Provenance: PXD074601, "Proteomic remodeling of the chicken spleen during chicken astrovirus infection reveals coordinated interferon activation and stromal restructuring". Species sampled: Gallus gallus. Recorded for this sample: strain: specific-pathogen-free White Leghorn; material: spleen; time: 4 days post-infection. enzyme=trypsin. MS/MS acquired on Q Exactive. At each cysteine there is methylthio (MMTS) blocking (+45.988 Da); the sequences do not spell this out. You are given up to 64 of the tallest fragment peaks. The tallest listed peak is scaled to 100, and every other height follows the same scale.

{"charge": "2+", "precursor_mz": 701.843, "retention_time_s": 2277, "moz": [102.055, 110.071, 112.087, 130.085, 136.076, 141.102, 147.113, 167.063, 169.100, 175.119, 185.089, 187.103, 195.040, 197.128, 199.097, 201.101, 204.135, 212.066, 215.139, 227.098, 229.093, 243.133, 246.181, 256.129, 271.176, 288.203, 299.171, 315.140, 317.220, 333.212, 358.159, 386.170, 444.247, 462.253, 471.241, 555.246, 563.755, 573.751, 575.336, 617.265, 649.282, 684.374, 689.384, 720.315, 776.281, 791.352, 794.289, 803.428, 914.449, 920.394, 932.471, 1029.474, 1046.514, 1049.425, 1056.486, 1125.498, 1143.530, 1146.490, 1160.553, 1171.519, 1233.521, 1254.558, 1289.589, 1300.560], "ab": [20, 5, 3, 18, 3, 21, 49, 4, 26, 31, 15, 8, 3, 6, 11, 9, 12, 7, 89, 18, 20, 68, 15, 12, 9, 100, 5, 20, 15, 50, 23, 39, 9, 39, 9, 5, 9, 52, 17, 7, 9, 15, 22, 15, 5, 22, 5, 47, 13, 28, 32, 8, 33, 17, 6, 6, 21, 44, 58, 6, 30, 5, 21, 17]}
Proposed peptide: IENNENNLESVK
Confidence in the match: very high
Competing matches: none in contention
Mods: none
Formula: C57H95N17O24
Intensity explained: 48%
Cleavages seen: 11 of 11
Protein: Cytoskeleton associated protein 4 (A0A8V0YFA7)
Location: 395-406
Residues whose order the peaks leave open: none
What each peak is: Imm-E = 102.055; y1-NH3 = 130.085; y1 = 147.113; a2 = 215.139; int. NN = 229.093; b2 = 243.133; y2 = 246.181; y3 = 333.212; y4-H2O = 444.247; y4 = 462.253; y5 = 575.336; y6 = 689.384; y7 = 803.428; y8-H2O = 914.449; y8 = 932.471; y9-NH3 = 1029.474; y9 = 1046.514; y10-NH3 = 1143.530; y10 = 1160.553; y11 = 1289.589